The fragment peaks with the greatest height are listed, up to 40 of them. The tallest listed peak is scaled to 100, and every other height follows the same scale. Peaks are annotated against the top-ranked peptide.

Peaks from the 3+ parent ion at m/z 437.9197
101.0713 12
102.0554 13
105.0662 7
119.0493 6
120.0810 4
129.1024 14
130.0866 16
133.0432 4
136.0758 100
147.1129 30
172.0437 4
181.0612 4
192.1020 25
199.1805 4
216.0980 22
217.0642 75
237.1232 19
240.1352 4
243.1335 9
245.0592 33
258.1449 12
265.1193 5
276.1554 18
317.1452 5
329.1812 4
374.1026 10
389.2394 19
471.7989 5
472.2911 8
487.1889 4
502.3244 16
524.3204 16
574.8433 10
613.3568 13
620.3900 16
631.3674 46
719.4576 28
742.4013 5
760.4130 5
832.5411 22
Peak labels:
147.1129	y1+ +K
620.3900	y5+
719.4576	y6+ +V
832.5411	y7+ +I
524.3204	y9++ +SQ
574.8433	y10++ +T
265.1193	b2+ +YT
129.1024	y1-H2O+
130.0866	y1-NH3+
472.2911	y8-NH3++
237.1232	a2+
216.0980	internal-SQ
317.1452	internal-TSQ
329.1812	internal-SQI
101.0713	imm(Q)
120.0810	imm(F)
136.0758	imm(Y)
Possible identities:
  YTSQIVGRFIK, probability 0.99
Calculated monoisotopic mass: 1310.7347 Da
Bonds covered: 6 of 10
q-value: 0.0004
Precursor neutral mass: 1310.737 Da
Order taken from the database: S3-Q4, G7-I10

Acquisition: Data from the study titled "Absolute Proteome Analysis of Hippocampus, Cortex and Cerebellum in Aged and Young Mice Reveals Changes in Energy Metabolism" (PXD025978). Sample from Mus musculus. The protease used was trypsin. The peptide ions were fragmented by HCD; the mass spectrometer was Q Exactive HF.